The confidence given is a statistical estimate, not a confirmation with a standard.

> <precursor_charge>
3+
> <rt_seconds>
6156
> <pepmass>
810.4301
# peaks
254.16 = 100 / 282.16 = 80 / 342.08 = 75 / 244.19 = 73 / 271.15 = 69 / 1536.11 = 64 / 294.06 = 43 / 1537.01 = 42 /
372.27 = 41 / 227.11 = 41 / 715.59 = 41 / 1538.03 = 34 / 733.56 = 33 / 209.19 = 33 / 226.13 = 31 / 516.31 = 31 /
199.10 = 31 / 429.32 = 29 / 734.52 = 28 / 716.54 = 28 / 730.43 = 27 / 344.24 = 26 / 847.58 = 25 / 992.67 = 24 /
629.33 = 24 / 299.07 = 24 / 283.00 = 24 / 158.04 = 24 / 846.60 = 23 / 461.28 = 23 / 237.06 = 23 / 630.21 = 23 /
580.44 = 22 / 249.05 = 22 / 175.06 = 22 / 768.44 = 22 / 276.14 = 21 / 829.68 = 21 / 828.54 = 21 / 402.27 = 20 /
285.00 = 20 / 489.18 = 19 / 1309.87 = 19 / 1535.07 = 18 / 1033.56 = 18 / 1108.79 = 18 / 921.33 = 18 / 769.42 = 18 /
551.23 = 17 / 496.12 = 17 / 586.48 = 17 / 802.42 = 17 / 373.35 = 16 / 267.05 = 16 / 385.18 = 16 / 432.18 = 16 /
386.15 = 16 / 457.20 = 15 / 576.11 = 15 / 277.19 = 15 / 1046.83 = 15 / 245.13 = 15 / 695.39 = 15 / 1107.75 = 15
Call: (cam)-QLFSGGTFPEDFSILFTIKPK
Est. probability: 0.30
Lower-ranked matches: anything else (prob. 0.70)
Fragment assignments: 158.04 is a1 | 226.13 is y2-H2O | 244.19 is y2 | 271.15 is a2 | 282.16 is b2-NH3 | 294.06 is y5++ | 299.07 is b2 | 372.27 is y3 | 429.32 is b3-NH3 | 516.31 is b4-NH3 | 586.48 is y5 | 629.33 is b6-H2O | 730.43 is b7-H2O | 733.56 is y6 | 828.54 is y7-H2O | 846.60 is y7 | 992.67 is y18++ or b9 | 1046.83 is y9 | 1535.07 is y13

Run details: The peptides come from proteins digested with trypsin. Fragmentation by HCD. Fragment masses are of low resolution, good to about 0.5 m/z.